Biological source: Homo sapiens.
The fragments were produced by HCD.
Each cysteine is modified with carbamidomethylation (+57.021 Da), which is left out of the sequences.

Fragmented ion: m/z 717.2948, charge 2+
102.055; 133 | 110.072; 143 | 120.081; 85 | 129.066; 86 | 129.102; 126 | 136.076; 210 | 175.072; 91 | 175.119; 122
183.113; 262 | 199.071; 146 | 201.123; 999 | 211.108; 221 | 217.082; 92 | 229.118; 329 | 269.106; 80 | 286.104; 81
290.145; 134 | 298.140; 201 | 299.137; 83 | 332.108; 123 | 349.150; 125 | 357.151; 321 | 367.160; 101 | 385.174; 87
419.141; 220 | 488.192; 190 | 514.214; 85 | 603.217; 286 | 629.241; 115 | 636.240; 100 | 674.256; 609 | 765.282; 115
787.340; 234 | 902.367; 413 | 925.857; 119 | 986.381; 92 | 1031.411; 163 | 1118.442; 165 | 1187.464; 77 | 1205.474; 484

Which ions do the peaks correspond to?
102.06 a(1); 110.07 imm H; 175.07 internal SS; 199.07 internal SE-H2O; 201.12 a(2); 211.11 b(2)-H2O; 217.08 internal SE; 229.12 b(2); 269.11 internal MH; 298.14 b(3)-H2O; 332.11 internal SED; 357.15 y(3); 385.17 b(4)-H2O; 419.14 internal SSED; 488.19 y(4); 514.21 b(5)-H2O; 603.22 y(5); 629.24 b(6)-H2O; 674.26 y(6); 787.34 y(7); 902.37 y(8); 1031.41 y(9); 1118.44 y(10); 1187.46 y(11)-H2O; 1205.47 y(11)

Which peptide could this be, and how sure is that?
EVSSEDIADMHSN
Confidence: 0.99

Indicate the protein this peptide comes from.
Phosphatidylinositol 5-phosphate 4-kinase type-2 gamma (PIP4K2C, Q8TBX8), residues 153 to 165.

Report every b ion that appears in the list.
b2.

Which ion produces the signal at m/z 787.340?
Identity of m/z 787.340: y(7) - the last 7 residues (IADMHSN), charge 1+.